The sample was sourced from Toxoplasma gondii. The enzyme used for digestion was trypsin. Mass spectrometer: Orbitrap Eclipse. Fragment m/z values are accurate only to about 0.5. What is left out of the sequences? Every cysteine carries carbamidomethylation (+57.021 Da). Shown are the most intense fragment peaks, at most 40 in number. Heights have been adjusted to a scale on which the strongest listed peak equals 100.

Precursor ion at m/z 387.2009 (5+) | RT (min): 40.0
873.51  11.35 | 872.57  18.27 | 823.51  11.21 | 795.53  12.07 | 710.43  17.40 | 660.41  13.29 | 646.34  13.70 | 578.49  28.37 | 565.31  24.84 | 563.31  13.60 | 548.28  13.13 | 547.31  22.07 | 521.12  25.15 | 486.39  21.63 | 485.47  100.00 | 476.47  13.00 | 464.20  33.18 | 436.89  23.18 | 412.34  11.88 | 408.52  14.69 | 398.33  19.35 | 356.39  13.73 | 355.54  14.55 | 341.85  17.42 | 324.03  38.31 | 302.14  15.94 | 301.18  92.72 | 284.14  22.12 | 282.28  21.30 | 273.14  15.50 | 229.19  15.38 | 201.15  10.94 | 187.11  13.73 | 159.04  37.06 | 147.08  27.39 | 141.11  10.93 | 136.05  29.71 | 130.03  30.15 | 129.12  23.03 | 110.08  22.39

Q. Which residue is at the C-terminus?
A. That is lysine (K).

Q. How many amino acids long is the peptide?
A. 16 residues in total.

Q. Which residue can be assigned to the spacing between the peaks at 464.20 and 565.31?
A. The gap is 101.11, which matches threonine (T), residue mass 101.05.

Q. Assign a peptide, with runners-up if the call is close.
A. YHYTVIDAPGHRDFIK
Estimated confidence: 0.99

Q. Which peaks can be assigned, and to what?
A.
  110.08 Imm-H
  129.12 y1-H2O
  136.05 Imm-Y
  147.08 y1
  273.14 a2
  301.18 b2
  324.03 y8^3+
  408.52 y6^2+
  436.89 y7^2+
  464.20 b3
  476.47 y8-H2O^2+
  485.47 y8^2+
  521.12 y9^2+
  547.31 b4-H2O
  565.31 b4
  578.49 y10^2+
  646.34 b5-H2O
  660.41 y5-H2O
  872.57 y7
  873.51 y7 iso1

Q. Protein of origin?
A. Elongation factor 1-alpha (TGME49_286420, A0A125YKL3), residues 85 to 100.